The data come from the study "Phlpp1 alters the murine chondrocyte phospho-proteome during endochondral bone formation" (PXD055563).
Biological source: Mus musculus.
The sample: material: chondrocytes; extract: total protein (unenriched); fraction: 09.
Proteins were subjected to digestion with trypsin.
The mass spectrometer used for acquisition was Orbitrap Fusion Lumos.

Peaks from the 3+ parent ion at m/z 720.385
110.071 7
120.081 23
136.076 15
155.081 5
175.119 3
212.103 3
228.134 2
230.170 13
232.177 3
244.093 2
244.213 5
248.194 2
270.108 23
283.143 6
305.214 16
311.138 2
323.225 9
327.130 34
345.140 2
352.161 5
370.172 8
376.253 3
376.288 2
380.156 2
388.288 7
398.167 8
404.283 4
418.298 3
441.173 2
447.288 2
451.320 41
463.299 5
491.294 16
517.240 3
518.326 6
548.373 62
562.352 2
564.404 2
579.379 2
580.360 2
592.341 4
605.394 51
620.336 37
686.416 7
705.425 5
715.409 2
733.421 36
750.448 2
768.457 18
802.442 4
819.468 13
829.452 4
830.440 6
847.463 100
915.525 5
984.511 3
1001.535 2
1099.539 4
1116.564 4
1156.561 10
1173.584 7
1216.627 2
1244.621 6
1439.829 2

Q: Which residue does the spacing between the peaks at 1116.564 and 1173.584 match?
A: That is a gap of 57.020, so it matches glycine (G) (residue mass 57.021).

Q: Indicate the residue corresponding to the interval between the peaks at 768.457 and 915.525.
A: The interval measures 147.068 and matches phenylalanine (F), residue mass 147.068.

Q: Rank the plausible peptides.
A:
  [TMTpro]-WELNPGDGAFYGPK[TMTpro] | firm

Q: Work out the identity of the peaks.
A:
mz,ion
451.320,y1 +K[TMTpro]
548.373,y2 +P
605.394,y3 +G
768.457,y4 +Y
915.525,y5 +F
491.294,b1 +[TMTpro]-W
620.336,b2 +E
733.421,b3 +L
847.463,b4 +N
1001.535,b6 +PG
1116.564,b7 +D
1173.584,b8 +G
1244.621,b9 +A
750.448,y4-H2O
715.409,b3-H2O
829.452,b4-H2O
830.440,b4-NH3
984.511,b6-NH3
1099.539,b7-NH3
1156.561,b8-NH3
463.299,a1
592.341,a2
705.425,a3
819.468,a4
1216.627,a9
155.081,internal PG
212.103,internal NP
228.134,internal LN
244.093,internal DGA
270.108,internal PGD
283.143,internal FY-CO
311.138,internal FY
327.130,internal PGDG
398.167,internal PGDGA
120.081,Imm-F
136.076,Imm-Y
305.214,cleaved tag

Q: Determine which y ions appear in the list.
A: y1, y2, y3, y4 and y5.

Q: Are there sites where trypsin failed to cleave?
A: There are none.